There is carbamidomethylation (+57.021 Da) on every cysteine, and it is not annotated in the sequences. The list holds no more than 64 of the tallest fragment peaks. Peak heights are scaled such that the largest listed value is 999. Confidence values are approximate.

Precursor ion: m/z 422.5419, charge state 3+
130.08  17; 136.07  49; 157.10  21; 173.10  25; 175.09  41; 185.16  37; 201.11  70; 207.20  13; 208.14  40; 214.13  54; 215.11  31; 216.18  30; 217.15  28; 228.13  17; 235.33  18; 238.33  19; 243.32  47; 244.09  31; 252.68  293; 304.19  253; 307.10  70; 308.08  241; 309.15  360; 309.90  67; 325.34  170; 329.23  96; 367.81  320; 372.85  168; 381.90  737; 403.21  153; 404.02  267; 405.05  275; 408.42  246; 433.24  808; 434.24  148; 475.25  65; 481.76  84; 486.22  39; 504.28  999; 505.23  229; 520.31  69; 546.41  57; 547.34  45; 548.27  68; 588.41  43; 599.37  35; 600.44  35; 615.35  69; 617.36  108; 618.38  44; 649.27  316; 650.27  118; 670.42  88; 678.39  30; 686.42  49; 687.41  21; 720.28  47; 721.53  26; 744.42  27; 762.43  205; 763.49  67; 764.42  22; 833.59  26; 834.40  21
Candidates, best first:
- GLFNSEDAKT[Formyl]R, 40%
Observed mass: 1264.604 Da
Peak identities: 175.09 [y1 +R] | 304.19 [y2 +T[Formyl]] | 548.27 [y9 2+] | 381.90 [b7 2+] | 481.76 [b9 2+ +AK] | 546.41 [b10 2+ +T[Formyl]] | 157.10 [y1-H2O] | 486.22 [y4-NH3]

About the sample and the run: Species: Saccharomyces cerevisiae. Protease for the digest: trypsin. The peptides were measured on Orbitrap Fusion. Expect fragment mass errors of up to 0.5 m/z.